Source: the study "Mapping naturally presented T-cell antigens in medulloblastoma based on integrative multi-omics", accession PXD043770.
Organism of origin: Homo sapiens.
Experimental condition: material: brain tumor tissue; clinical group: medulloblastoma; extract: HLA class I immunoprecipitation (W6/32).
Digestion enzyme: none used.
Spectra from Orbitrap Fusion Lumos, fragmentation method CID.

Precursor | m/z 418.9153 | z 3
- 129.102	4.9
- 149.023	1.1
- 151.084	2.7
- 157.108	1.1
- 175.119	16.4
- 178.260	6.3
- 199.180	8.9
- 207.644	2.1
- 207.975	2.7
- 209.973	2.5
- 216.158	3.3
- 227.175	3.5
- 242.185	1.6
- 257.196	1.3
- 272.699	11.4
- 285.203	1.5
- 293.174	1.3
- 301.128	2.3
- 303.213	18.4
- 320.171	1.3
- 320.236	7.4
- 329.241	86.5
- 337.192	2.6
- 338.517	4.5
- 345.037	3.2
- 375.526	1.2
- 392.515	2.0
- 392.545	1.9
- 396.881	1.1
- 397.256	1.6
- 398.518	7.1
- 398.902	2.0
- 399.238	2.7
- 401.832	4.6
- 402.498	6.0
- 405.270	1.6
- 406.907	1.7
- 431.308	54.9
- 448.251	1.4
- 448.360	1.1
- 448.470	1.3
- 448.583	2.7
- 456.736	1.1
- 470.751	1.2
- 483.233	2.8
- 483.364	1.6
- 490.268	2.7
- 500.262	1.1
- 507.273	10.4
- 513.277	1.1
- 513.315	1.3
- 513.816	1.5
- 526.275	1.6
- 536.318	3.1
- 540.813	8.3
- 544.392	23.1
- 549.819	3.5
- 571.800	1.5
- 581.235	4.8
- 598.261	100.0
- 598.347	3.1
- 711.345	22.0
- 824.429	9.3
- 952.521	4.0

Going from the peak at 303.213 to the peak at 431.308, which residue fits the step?
Observed 128.095, residue mass 128.095, matched to lysine (K).

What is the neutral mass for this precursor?
Neutral mass = 3 × (m/z − 1.00728) = 1253.724 Da.

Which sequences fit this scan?
#1 RYYDILKKR	99%

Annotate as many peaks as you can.
175.119 → y1+ +R
303.213 → y2+ +K
431.308 → y3+ +K
216.158 → y3++
544.392 → y4+ +L
272.699 → y4++
329.241 → y5++ +I
549.819 → y8++ +YYD
320.171 → b2+ +RY
483.233 → b3+ +Y
598.261 → b4+ +D
711.345 → b5+ +I
824.429 → b6+ +L
952.521 → b7+ +K
540.813 → b8++ +K
157.108 → y1-H2O+
285.203 → y2-H2O+
207.644 → y3-NH3++
581.235 → b4-NH3+
199.180 → int. IL-CO
227.175 → int. IL
242.185 → int. LK
257.196 → int. KK
483.364 → int. ILKK

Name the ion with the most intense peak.
m/z 598.261 is labelled b4+, which refers to the first 4 residues (RYYD), charge 1+.

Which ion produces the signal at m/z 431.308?
The ion y3+ gives the peak at m/z 431.308; it corresponds to the last 3 residues (KKR), charge 1+.

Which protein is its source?
ATP-dependent RNA helicase DHX15 (DHX15, O43143), residues 126 to 134.